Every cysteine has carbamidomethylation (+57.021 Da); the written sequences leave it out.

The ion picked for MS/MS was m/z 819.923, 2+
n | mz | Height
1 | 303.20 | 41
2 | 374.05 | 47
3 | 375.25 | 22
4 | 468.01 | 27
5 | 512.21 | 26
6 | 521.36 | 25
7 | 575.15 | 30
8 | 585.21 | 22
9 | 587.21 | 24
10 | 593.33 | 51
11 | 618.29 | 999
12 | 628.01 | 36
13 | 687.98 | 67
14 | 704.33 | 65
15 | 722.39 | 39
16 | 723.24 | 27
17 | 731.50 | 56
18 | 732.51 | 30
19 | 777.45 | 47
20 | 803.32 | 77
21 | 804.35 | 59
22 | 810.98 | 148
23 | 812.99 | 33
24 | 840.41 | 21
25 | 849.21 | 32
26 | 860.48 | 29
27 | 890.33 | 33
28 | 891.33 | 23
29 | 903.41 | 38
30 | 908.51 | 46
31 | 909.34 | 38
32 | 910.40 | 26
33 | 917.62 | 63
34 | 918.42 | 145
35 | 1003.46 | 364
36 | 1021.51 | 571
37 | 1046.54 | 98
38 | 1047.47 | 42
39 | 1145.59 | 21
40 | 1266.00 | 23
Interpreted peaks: 303.20 y2, 521.36 y4, 618.29 y5, 731.50 y6, 860.48 y7, 917.62 y8, 1046.54 y9, 1145.59 y10, 687.98 y12 2+, 593.33 b5, 722.39 b6, 908.51 b8, 1021.51 b9, 704.33 b6-H2O, 890.33 b8-H2O, 1003.46 b9-H2O, 810.98 p-H2O 2+, 732.51 y6 M+1, 1047.47 y9 M+1
Proposed peptide: TYTQVEGEIPFAQR (very high)
Modified residues: none
Theoretical neutral mass: 1637.8049 Da
Backbone bonds with an ion: 9 of 13
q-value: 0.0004
Measured neutral mass: 1637.831 Da

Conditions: Origin (species): Desulfococcus multivorans DSM 2059. Experimental condition: strain: 1be1 (DSM 2059); material: cells; extract: whole-cell lysate, tryptic digest (soluble proteins, shotgun). Protease for the digest: trypsin. Measurements were performed with Bruker Daltonics amaZon series as the instrument. Expect fragment mass errors of up to 0.5 m/z.